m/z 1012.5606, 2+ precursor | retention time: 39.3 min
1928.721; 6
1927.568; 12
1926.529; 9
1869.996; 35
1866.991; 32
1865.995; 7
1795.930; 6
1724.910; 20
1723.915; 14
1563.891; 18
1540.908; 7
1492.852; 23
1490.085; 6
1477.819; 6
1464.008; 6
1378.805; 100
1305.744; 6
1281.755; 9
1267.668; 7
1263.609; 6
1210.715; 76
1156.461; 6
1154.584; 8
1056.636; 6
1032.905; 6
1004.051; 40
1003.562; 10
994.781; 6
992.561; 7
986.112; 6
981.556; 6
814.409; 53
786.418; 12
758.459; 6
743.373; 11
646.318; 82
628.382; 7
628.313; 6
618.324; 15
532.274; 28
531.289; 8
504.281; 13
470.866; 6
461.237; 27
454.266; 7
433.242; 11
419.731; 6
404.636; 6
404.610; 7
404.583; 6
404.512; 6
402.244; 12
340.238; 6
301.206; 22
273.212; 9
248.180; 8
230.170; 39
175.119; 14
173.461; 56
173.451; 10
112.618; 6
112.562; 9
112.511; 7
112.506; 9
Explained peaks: 175.119 = y1 +R | 402.244 = y3 +NL | 531.289 = y4 +E | 1056.636 = y9 | 1210.715 = y11 +PG | 1281.755 = y12 +A | 1378.805 = y13 +P | 1492.852 = y14 +N | 1563.891 = y15 +A | 1723.915 = y16 +C[Carbamidomethyl] | 301.206 = b1 +[TMT6plex]-A | 461.237 = b2 +C[Carbamidomethyl] | 532.274 = b3 +A | 646.318 = b4 +N | 743.373 = b5 +P | 814.409 = b6 +A | 1154.584 = b10 | 1267.668 = b11 +I | 628.313 = b4-H2O | 273.212 = a1 | 433.242 = a2 | 504.281 = a3 | 618.324 = a4 | 786.418 = a6 | 1003.562 = p-H2O++ | 1004.051 = p-NH3++ | 454.266 = internal PGSVI | 230.170 = intact tag | 1724.910 = y16 isotope
Proposed peptides: {"[TMT6plex]-AC[Carbamidomethyl]ANPAPGSVILLENLR": "secure, 99%"}
Elemental formula: C85[13C]4H151N24[15N]O26S; Theoretical neutral mass: 2023.1087 Da; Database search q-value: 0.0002; Measured neutral mass: 2023.107 Da; Stretches of unproven order: P7-G8, S9-V10, N15-L16

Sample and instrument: The material is from Homo sapiens. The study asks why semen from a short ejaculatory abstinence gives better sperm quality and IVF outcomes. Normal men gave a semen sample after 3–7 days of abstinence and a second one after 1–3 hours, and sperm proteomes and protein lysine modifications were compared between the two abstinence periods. Recorded for this sample: material: sperm from semen; clinical group: normal. Peptides were produced with trypsin as the protease. Instrument = Orbitrap Fusion; fragmentation = HCD.